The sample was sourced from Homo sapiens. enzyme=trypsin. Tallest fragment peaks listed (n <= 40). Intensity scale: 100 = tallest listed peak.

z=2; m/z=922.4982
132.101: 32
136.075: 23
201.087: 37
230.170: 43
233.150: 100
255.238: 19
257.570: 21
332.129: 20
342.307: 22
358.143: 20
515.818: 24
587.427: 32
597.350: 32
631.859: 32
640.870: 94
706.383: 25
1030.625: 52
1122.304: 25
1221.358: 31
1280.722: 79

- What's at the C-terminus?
  Leucine or isoleucine, L/I.

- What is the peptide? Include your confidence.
  [TMT6plex]-K[TMT6plex]LNSEYSMAETL (99%)

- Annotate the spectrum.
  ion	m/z
y2	233.150
b7 2+	640.870
b7	1280.722
b5	1030.625
tag ion	230.170
int(AE)	201.087
b1	587.427
y1	132.101
b7-H2O 2+	631.859
b6 2+	597.350
b8 2+	706.383
imm(Y)	136.075
int(MAE)	332.129